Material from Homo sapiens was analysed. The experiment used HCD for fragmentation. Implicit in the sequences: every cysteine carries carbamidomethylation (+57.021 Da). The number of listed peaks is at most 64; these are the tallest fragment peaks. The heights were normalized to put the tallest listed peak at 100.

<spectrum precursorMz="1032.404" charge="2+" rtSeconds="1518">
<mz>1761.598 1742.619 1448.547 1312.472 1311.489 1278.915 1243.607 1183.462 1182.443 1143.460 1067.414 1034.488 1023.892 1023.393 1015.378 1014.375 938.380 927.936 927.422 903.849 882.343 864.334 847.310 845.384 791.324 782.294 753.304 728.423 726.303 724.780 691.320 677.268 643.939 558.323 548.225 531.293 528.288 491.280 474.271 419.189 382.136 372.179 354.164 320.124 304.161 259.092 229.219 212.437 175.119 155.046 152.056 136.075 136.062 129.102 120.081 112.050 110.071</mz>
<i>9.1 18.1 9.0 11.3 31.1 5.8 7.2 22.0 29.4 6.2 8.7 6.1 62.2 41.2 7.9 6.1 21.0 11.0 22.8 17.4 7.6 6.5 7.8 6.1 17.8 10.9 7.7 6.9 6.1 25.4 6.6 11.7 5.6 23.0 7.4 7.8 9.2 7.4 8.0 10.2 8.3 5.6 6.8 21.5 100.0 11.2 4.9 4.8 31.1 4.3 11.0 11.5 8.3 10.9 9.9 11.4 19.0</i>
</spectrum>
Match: EELEDHEDEFNEEDER [99%]
Calculated mass: 2062.7876 Da
Share of listed intensity explained: 62%
Bonds covered: 14 of 15
Precursor neutral mass: 2062.793 Da
Order taken from the database: none
Peak identities:
mz,ion
110.071,imm. H
120.081,imm. F
175.119,y(1)
259.092,b(2)
304.161,y(2)
354.164,b(3)-18
372.179,b(3)
382.136,int EDH
419.189,y(3)
548.225,y(4)
677.268,y(5)
724.780,y(11)(2+)
753.304,b(6)
782.294,y(12)(2+)
791.324,y(6)
864.334,b(7)-18
882.343,b(7)
938.380,y(7)
1023.393,p-18(2+)
1023.892,p-17(2+)
1067.414,y(8)
1182.443,y(9)
1311.489,y(10)
1448.547,y(11)
1742.619,b(14)-18